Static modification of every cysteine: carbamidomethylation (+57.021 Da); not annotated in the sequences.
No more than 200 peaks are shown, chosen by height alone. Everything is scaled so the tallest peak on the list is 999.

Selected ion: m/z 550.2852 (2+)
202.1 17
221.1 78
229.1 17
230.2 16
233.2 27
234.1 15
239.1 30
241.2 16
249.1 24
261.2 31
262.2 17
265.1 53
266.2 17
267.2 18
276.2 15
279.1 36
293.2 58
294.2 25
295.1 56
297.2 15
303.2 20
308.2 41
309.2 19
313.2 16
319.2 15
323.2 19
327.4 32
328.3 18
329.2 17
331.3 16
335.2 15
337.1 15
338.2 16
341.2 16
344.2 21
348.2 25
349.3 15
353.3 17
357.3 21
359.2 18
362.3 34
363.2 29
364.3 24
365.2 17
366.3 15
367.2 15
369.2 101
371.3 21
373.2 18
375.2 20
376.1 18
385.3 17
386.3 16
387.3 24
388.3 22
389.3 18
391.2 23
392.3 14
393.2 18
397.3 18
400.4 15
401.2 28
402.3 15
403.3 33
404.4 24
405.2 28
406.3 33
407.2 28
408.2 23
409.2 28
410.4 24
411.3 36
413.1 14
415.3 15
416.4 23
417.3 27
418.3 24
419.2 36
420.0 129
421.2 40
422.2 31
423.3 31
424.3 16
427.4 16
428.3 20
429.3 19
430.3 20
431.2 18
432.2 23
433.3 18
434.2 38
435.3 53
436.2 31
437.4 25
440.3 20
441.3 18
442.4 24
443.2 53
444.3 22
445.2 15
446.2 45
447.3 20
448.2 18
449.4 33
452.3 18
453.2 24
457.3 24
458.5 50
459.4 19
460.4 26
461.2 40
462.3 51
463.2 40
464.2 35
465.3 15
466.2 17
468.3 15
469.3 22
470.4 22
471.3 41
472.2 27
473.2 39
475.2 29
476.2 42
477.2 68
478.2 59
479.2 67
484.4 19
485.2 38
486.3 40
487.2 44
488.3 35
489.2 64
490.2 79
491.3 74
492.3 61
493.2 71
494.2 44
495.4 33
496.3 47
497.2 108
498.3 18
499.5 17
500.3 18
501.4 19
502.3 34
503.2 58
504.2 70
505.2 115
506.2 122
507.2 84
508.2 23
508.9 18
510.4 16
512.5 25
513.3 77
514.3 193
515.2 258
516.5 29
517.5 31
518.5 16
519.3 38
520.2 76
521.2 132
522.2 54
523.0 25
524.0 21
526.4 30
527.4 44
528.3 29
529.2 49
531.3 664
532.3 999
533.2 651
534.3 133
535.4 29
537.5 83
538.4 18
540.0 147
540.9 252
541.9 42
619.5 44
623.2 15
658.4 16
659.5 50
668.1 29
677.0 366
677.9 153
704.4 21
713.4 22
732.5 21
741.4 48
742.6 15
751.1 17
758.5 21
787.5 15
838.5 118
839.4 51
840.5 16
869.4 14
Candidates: {"LFSMMKTNK": "90%"}
Chemical formula: C48H82N12O13S2
Monoisotopic mass: 1098.5566 Da
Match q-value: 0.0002
Protein match: Leucine-rich repeat transmembrane protein CCDC168 (CCDC168, Q8NDH2)
Taxon: Homo sapiens
Measured neutral mass: 1098.556 Da
Annotated peaks:
b4 479.2
y3 362.3
a2 233.2
b3 348.2

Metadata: The material is from Homo sapiens. Sample conditions: material: carotid atherosclerotic plaque tissue; clinical group: carotid atherosclerosis; method: SDS-PAGE in-gel tryptic digest, label-free LC-MS/MS; fraction: gel band 12. Digestion of the proteins employed trypsin. Fragmentation technique: CID. Fragment masses are of low resolution, good to about 0.5 m/z.